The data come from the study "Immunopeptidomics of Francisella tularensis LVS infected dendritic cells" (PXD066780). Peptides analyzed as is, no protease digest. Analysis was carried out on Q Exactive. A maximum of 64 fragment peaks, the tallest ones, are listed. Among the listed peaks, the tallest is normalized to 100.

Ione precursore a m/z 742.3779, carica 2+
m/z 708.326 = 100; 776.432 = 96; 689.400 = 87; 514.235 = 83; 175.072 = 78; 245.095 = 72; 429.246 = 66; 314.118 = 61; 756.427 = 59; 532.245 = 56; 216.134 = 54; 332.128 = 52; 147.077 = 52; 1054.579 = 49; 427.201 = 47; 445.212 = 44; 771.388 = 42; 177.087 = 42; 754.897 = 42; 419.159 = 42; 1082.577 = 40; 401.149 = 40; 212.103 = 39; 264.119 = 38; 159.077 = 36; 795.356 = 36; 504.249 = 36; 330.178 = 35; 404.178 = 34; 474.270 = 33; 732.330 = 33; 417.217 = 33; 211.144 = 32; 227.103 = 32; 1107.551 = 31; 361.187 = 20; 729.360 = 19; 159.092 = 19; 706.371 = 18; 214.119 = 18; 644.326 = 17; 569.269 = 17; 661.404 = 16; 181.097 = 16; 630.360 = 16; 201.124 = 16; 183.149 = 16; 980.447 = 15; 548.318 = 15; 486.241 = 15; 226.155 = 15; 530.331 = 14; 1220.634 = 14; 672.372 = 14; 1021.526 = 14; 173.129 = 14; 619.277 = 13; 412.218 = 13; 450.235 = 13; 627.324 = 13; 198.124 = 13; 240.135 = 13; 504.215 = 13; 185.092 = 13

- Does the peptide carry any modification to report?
  Yes. To report: oxidation on M9.

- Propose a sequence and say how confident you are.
  SKNVFLSPM(ox)SISSA
Confidence: 99%
Other contenders: none in contention

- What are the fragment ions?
  159.077 → y2-H2O
177.087 → y2
198.124 → b2-H2O
216.134 → b2
264.119 → y3
314.118 → internal-SPM(ox)-H2O
330.178 → b3
332.128 → internal-SPM(ox)
361.187 → internal-NVF
412.218 → b4-NH3
419.159 → internal-SPM(ox)S
429.246 → b4
445.212 → internal-LSPM(ox)
474.270 → internal-NVFL
532.245 → internal-PM(ox)SIS
619.277 → internal-PM(ox)SISS
644.326 → y7-CH4SO
661.404 → a6
672.372 → b6-NH3
689.400 → b6
708.326 → y7
776.432 → b7
795.356 → y8
1107.551 → b10
1220.634 → b11

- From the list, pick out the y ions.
  y2, y3, y7 and y8.